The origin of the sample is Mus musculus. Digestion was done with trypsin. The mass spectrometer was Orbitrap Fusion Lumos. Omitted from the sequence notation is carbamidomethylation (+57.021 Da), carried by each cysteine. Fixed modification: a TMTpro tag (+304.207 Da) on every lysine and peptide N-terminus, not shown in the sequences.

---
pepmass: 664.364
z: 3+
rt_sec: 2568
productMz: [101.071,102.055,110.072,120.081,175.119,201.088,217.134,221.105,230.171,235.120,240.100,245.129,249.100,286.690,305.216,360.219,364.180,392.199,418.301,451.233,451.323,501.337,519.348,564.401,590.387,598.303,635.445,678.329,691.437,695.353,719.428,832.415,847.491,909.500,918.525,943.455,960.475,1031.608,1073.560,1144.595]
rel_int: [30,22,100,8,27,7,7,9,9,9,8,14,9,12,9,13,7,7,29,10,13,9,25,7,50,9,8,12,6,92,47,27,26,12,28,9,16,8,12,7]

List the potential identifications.
LTAEQALQHPFFER (99%)

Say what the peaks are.
101.071 → immonium Q
102.055 → immonium E
110.072 → immonium H
120.081 → immonium F
175.119 → y1
201.088 → int. AE
217.134 → int. PF-CO
235.120 → int. HP
245.129 → int. PF
305.216 → whole tag
392.199 → int. PFF
418.301 → b1
451.233 → y3
501.337 → b2-H2O
519.348 → b2
590.387 → b3
598.303 → y4
678.329 → y5-NH3
691.437 → a4
695.353 → y5
719.428 → b4
832.415 → y6
847.491 → b5
918.525 → b6
943.455 → y7-NH3
960.475 → y7
1031.608 → b7
1073.560 → y8
1144.595 → y9

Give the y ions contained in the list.
y1, y3, y4, y5, y6, y7, y8 and y9.